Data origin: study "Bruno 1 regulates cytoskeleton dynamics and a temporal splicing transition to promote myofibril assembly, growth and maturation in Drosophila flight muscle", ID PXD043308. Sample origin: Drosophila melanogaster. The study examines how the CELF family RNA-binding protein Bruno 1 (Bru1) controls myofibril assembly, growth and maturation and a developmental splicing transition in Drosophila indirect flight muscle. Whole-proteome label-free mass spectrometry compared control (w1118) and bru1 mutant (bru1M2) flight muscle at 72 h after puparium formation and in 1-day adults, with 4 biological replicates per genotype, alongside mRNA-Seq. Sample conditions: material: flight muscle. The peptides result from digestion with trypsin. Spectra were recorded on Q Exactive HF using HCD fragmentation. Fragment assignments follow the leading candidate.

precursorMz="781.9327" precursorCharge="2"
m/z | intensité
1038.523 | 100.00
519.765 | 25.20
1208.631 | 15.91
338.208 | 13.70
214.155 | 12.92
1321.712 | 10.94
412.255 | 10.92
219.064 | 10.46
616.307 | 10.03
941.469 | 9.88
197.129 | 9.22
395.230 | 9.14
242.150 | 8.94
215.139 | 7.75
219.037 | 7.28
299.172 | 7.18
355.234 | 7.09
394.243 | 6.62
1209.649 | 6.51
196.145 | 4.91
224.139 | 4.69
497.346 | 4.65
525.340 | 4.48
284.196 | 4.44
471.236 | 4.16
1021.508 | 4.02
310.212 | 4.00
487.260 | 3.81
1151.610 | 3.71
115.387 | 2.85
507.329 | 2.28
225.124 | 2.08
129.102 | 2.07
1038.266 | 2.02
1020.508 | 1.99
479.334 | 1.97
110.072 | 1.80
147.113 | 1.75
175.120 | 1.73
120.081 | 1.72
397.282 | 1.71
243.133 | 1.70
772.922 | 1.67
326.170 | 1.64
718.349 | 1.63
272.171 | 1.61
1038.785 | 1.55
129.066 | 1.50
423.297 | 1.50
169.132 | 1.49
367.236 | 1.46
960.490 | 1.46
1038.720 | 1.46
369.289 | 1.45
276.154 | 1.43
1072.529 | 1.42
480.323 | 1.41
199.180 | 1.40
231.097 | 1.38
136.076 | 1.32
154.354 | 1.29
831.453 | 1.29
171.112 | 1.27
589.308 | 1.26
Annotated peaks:
175.120 → y1
272.171 → y2
487.260 → y4
616.307 → y5
941.469 → y8
471.236 → y8^2
1038.523 → y9
519.765 → y9^2
1151.610 → y10
1208.631 → y11
1321.712 → y12
242.150 → b2
355.234 → b3
412.255 → b4
525.340 → b5
1020.508 → y9-H2O
224.139 → b2-H2O
225.124 → b2-NH3
338.208 → b3-NH3
394.243 → b4-H2O
395.230 → b4-NH3
507.329 → b5-H2O
214.155 → a2
497.346 → a5
772.922 → precursor-H2O^2
171.112 → int LG
284.196 → int LLG
326.170 → int PLD
397.282 → int LLGL
Proposed peptide: QLLGLPPLDESQPR
Confidence in the match: confident, 99%
Next best: none in contention
Mods: none; Molecular formula: C69H115N19O22; Calculated mass: 1561.8464 Da; Precursor error: +2.8 ppm; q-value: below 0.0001; Observed mass: 1561.851 Da